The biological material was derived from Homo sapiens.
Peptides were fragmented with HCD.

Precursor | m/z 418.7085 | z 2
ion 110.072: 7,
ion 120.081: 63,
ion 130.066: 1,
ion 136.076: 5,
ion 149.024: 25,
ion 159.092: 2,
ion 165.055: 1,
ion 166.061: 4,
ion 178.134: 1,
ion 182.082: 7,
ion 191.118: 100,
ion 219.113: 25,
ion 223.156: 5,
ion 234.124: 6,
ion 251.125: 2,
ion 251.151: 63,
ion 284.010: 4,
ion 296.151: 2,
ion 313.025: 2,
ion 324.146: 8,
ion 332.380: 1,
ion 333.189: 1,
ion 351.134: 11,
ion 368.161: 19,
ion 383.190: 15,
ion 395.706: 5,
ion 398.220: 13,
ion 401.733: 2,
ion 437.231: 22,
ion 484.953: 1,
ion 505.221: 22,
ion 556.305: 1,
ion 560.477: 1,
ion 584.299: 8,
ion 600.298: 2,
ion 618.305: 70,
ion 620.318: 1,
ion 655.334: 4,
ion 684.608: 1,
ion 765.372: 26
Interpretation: AFLHWY
How sure: 98%
Could also be: none
Molecular formula: C44H53N9O8 | Monoisotopic mass: 835.4017 Da | Intensity explained: 87% | Order not shown by the fragments: none
Assigned peaks:
110.072,Imm-H
120.081,Imm-F
136.076,Imm-Y
159.092,Imm-W
182.082,y1
191.118,a2
219.113,b2
223.156,int(LH-CO)
251.151,int(LH)
296.151,int(HW-CO)
324.146,int(HW)
368.161,y2
383.190,y5^2
398.220,int(FLH)
437.231,int(LHW)
505.221,y3
584.299,int(FLHW)
600.298,y4-H2O
618.305,y4
655.334,b5
765.372,y5